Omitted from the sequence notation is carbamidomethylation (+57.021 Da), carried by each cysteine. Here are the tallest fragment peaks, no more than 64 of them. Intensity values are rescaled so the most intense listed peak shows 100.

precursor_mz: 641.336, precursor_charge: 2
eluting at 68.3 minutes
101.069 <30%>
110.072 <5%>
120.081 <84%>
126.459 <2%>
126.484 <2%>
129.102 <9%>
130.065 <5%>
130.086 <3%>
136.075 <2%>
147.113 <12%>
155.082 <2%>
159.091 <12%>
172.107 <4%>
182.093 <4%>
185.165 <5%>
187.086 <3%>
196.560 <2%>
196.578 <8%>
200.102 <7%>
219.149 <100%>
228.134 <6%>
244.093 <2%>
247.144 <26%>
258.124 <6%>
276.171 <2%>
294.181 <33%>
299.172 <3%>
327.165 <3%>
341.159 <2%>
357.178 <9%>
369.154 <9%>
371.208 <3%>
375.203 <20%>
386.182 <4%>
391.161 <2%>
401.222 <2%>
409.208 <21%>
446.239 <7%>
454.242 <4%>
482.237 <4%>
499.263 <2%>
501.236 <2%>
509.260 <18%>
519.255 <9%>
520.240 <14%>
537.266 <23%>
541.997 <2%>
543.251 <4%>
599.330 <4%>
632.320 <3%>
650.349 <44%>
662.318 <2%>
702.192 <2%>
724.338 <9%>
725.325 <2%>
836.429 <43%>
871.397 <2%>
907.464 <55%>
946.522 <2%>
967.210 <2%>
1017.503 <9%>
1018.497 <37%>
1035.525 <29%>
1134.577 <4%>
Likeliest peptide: FVQAWLQDFK [99%]
Chemical formula: C63H88N14O15 | Calculated monoisotopic mass: 1280.6554 Da | Matched intensity: 83% | Order not shown by the fragments: F1-V2
Fragment assignments: 120.081 -> imm F, 129.102 -> y1-H2O, 130.086 -> y1-NH3, 147.113 -> y1, 159.091 -> imm W, 172.107 -> QA-CO internal, 200.102 -> QA internal, 219.149 -> a2, 228.134 -> VQ internal, 244.093 -> QD internal, 247.144 -> b2, 258.124 -> AW internal, 276.171 -> y2-H2O, 294.181 -> y2, 299.172 -> VQA internal, 357.178 -> LQD internal, 371.208 -> AWL internal, 375.203 -> b3, 386.182 -> QAW internal, 391.161 -> QDF internal, 409.208 -> y3, 446.239 -> b4, 454.242 -> y7++, 499.263 -> QAWL internal, 509.260 -> y8-H2O++, 519.255 -> y4-H2O, 520.240 -> y4-NH3, 537.266 -> y4, 632.320 -> b5, 650.349 -> y5, 836.429 -> y6, 907.464 -> y7, 1018.497 -> y8-NH3, 1035.525 -> y8

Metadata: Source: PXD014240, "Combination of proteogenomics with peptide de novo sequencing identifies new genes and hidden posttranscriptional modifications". Source organism: Sordaria macrospora. Recorded for this sample: strain: R19027 (wild type); genotype: wild type; genome: PRJNA391581; material: mycelium; time: 7 days; medium: BMM liquid medium; method: trypsin digestion, pH 8. Proteins were cut into peptides with trypsin.